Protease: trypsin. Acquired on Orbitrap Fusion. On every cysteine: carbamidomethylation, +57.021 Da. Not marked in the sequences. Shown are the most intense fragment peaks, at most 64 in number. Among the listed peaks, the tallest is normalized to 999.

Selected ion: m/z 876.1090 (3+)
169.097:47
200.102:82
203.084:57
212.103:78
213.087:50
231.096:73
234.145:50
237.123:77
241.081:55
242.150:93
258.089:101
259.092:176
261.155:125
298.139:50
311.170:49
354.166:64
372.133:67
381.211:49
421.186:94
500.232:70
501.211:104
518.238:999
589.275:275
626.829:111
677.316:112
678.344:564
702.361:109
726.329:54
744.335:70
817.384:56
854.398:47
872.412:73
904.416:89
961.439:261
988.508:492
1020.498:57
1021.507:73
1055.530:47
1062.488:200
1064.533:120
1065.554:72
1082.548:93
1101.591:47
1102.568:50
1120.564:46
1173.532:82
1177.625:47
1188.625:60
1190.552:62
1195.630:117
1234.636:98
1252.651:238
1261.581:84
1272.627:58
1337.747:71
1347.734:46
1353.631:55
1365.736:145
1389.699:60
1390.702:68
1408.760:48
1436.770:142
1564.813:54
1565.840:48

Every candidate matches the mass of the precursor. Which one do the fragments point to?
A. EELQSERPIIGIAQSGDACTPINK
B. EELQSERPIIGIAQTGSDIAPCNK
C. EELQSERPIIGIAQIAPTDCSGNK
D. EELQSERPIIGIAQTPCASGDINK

B, that is, EELQSERPIIGIAQTGSDIAPCNK.

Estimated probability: 99%
Ion assignments: AP internal 169.10, AQ internal 200.10, a2 231.10, b2-H2O 241.08, LQ internal 242.15, PC internal 258.09, b2 259.09, y2 261.16, b3-H2O 354.17, PCN internal 372.13, y3 421.19, b4 500.23, y4-NH3 501.21, y4 518.24, y5 589.28, b11^2+ 626.83, y6 702.36, y7 817.38, b7-H2O 854.40, b7 872.41, y8 904.42, y9 961.44, y20-NH3^2+ 1055.53, y10 1062.49, b9-H2O 1064.53, b9 1082.55, b10-H2O 1177.63, y11 1190.55, b10 1195.63, b11-H2O 1234.64, b11 1252.65, y12 1261.58, a12 1337.75, b12-H2O 1347.73, b12 1365.74, b13 1436.77
Apparently also in the isolation window: MAGTGGSSLPNVPAEFSK (2+, m/z 875.43): b2 203.08, y2 234.15, y3 381.21, y6 678.34, y9 988.51, y10 1101.59, y11 1188.63, y14 1389.70